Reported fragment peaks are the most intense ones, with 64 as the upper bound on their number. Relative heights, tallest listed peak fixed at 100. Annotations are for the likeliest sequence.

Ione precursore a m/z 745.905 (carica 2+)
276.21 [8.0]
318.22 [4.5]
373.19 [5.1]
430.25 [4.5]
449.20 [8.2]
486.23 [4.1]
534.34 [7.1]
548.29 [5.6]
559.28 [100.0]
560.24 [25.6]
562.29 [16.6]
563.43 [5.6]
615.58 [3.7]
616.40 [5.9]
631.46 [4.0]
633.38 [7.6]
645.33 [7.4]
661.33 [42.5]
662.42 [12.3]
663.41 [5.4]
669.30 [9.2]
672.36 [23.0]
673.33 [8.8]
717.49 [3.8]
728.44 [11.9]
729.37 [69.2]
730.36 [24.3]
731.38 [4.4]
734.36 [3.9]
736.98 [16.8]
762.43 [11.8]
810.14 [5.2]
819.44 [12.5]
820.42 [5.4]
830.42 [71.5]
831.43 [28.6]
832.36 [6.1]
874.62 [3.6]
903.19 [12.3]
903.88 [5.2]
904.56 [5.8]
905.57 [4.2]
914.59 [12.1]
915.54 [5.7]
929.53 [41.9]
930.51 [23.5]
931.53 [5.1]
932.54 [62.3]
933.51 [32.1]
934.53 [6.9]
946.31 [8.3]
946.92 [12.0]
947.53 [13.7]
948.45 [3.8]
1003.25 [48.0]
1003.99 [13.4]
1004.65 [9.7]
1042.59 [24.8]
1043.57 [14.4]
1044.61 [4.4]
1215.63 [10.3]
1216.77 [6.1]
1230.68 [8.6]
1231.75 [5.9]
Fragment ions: y2+ +TR = 276.21, y5+ +PAD = 559.28, y6+ +L = 672.36, y7+ +G = 729.37, y8+ +T = 830.42, y9+ +V = 929.53, y10+ +L = 1042.59, y12+ +GM = 1230.68, b3+ +FIG = 318.22, b4+ +M = 449.20, b5+ +L = 562.29, b6+ +V = 661.33, b7+ +T = 762.43, b8+ +G = 819.44, b9+ +L = 932.54, b12+ +PAD = 1215.63, y3-H2O+ = 373.19, b9-H2O+ = 914.59, a5+ = 534.34, a6+ = 633.38, a7+ = 734.36, a9+ = 904.56, prec-H2O++ = 736.98, y5+ M+1 = 560.24, b5+ M+1 = 563.43, b6+ M+1 = 662.42, y6+ M+1 = 673.33, y7+ M+1 = 730.36, b8+ M+1 = 820.42, y8+ M+1 = 831.43, y9+ M+1 = 930.51, b9+ M+1 = 933.51, y10+ M+1 = 1043.57, b12+ M+1 = 1216.77, y12+ M+1 = 1231.75
Best candidate: FIGMLVTGLPADTR - confident, 99%
Modified residues: none | Monoisotopic mass: 1489.7963 Da | Backbone bonds with an ion: 9 of 13 | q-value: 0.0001 | Precursor neutral mass: 1489.795 Da

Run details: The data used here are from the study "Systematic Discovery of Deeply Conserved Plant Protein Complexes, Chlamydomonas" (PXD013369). The sample was sourced from Chlamydomonas reinhardtii. Experimental condition: run type: fraction series; material: whole cells; fraction: 50. Digested with trypsin. Peptides were fragmented with CID. Fragment m/z values are accurate only to about 0.5.